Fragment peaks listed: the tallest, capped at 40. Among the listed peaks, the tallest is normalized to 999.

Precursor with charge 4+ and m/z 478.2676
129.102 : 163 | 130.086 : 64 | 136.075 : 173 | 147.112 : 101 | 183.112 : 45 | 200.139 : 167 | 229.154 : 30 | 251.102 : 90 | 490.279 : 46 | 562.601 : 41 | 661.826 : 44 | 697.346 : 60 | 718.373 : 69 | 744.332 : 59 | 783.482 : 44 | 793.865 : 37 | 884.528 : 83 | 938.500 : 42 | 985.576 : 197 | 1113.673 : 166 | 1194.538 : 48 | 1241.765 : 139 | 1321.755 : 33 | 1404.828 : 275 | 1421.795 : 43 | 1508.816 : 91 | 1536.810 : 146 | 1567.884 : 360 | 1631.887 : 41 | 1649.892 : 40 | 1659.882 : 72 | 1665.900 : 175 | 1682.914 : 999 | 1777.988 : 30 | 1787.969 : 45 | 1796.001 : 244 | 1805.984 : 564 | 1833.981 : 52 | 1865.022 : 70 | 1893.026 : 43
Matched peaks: 129.102 [y1-H2O], 130.086 [y1-NH3], 136.075 [imm. Y], 147.112 [y1], 200.139 [a2], 229.154 [y2-NH3], 783.482 [y7], 884.528 [y8], 985.576 [y9], 1113.673 [y10], 1241.765 [y11], 1404.828 [y12], 1567.884 [y13], 1665.900 [y14-NH3], 1682.914 [y14], 1777.988 [y15-H2O], 1796.001 [y15]
Leading candidate: NLDYYKKTTNGRLPVK
Estimated confidence: 0.65
Alternative assignments: NIDYYKKTTNGRLPVK (prob. 0.30)
I/L variants: identical fragment masses.

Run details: Material from Bos taurus was analysed. Measurement was carried out with no protease digestion.